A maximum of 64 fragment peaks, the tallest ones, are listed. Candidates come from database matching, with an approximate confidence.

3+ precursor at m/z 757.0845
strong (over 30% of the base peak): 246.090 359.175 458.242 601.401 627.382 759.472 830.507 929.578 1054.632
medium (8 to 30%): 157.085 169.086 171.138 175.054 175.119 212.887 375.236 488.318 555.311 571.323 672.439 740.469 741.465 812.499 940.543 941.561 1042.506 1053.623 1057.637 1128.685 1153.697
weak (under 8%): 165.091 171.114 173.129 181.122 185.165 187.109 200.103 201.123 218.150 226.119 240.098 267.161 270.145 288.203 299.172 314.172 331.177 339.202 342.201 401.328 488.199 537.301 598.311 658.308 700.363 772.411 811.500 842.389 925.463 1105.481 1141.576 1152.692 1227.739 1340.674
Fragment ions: 171.114 internal AV, 173.129 a(2), 175.119 y(1), 200.103 internal AQ, 201.123 b(2), 270.145 b(3)-H2O, 288.203 y(2), 299.172 internal VAQ, 375.236 y(3), 488.199 internal TEQE, 488.318 y(4), 537.301 b(6)-H2O, 555.311 b(6), 601.401 y(5), 672.439 y(6), 741.465 y(7)-H2O, 759.472 y(7), 812.499 y(8)-H2O, 830.507 y(8), 929.578 y(9), 1042.506 b(10), 1057.637 y(10), 1128.685 y(11), 1141.576 b(11), 1227.739 y(12), 1340.674 b(13)
Likeliest peptide: LSSPAVTEQEVAQVASAILSLR
Probability: 99%
Modified residues: none
Formula: C98H169N27O34
Precursor mass error: -0.4 ppm
Backbone bonds with an ion: 14 of 21
Protein: Laminin subunit beta-3 (LAMB3, Q13751)
Stretches of unproven order: L1-S2, S3-V6, T7-E10

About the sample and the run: Taxonomy: Homo sapiens. Experimental condition: material: lung tissue; clinical group: lung adenocarcinoma tumor; method: nanoLC-MS/MS, Q Exactive Plus, data-dependent, label-free. How were the ions fragmented? By HCD.